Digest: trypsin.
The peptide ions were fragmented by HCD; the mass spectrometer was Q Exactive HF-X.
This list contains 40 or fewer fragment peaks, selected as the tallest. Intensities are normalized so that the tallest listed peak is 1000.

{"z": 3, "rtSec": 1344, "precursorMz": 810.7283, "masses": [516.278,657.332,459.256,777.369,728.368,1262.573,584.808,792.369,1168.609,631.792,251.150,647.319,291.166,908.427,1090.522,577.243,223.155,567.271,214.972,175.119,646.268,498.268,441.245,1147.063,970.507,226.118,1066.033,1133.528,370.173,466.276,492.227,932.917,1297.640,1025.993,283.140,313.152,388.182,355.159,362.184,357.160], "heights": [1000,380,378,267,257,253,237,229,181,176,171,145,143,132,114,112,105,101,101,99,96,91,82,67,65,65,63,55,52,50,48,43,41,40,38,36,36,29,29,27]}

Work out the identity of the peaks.
175.119,y1
223.155,a2
226.118,internal-PQ
251.150,b2
313.152,internal-PTN
355.159,internal-EPQ
362.184,b3-H2O
441.245,internal-PTNK
567.271,b9(2+)
584.808,y10(2+)
631.792,b10(2+)
657.332,y5
728.368,y6
908.427,b7
970.507,y8
1025.993,y17(2+)
1090.522,y18(2+)
1133.528,b9
1147.063,y19(2+)
1168.609,y10
1262.573,b10
1297.640,y11

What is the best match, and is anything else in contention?
HLEQRDEPQEPTNKAPEQQR [0.99]

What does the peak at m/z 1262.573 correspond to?
The peak at m/z 1262.573 is assigned to b10, which represents the first 10 residues (HLEQRDEPQE), charge 1+.

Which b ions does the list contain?
b2, b7, b9 and b10.